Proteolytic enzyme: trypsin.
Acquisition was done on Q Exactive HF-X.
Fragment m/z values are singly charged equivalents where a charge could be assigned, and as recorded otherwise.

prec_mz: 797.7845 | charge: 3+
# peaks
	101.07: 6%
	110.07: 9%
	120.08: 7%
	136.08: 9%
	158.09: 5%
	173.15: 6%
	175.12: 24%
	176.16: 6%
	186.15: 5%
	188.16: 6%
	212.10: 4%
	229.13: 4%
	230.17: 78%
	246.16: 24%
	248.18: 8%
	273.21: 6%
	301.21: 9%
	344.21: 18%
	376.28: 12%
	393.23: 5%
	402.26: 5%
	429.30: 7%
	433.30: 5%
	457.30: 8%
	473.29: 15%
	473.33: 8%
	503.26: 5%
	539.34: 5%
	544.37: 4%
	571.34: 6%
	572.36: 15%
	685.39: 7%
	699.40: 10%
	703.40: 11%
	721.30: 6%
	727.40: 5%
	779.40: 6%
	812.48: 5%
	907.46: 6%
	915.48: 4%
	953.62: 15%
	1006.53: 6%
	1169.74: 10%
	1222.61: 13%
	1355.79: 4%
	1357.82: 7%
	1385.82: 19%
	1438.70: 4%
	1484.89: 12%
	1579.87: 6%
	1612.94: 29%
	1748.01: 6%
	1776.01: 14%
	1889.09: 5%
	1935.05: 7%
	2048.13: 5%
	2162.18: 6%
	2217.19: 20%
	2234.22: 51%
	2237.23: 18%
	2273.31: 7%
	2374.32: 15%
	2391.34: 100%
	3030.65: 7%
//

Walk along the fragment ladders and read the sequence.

Since the precursor at m/z 797.7845 has charge 3+, its neutral mass is 2390.332 Da.

y-ion series, C-terminus onward, starting at 19.018 (water plus a proton):
y1 175.12: +156.10 = R
y2 246.16: +71.04 = A
y4 503.26: +257.10 = possibly A + W, or C(+57.02) + P, or E + Q (order not shown)
y6 779.40: +276.14 = possibly L/I + Y (order not shown)
y7 907.46: +128.06 = Q
y8 1006.53: +99.07 = V
y10 1222.61: +216.08 = possibly D + T, or E + S (order not shown)
y11 1579.87: +357.26 = K(+229.16)
y(n) 1935.05: +355.18 = a gap, not read here
y(n) 2048.13: +113.08 = L/I
Step from the last y ion to MH+: 343.21 = N with the terminal +229.16

b ladder from the N-terminus, baseline proton = 1.007:
b1 344.21: +343.20 = N with the terminal +229.16
b2 457.30: +113.09 = L/I
b3 571.34: +114.04 = N
b4 699.40: +128.06 = Q
b5 812.48: +113.08 = L/I
b6 1169.74: +357.26 = K(+229.16)
b8 1385.82: +216.08 = possibly D + T, or E + S (order not shown)
b9 1484.89: +99.07 = V
b10 1612.94: +128.05 = Q
b11 1776.01: +163.07 = Y
b12 1889.09: +113.08 = L/I

From these steps alone: (tmt)-NLNQLK(tmt)<216.08>VQYL<257.10>AR. Any L could be I.

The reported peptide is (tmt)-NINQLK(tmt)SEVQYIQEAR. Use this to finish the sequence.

The gap of 216.08 is SE, calculated 216.075.
The gap of 257.10 is QE, calculated 257.101.
Total: 2390.332 Da calculated, 2390.332 Da from the precursor.

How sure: almost certain, 99%
Explained peaks: Imm-Q (101.07) | Imm-Y (136.08) | y1-NH3 (158.09) | y1 (175.12) | y2-NH3 (229.13) | intact tag (230.17) | y2 (246.16) | b1 (344.21) | a2 (429.30) | b2 (457.30) | y4 (503.26) | b3 (571.34) | b4 (699.40) | y6 (779.40) | b5 (812.48) | y7 (907.46) | y8 (1006.53) | b6 (1169.74) | y10 (1222.61) | a8 (1357.82) | b8 (1385.82) | b9 (1484.89) | y11 (1579.87) | b10 (1612.94) | a11 (1748.01) | b11 (1776.01) | b12 (1889.09) | y14 (1935.05) | y15 (2048.13) | parent (2391.34)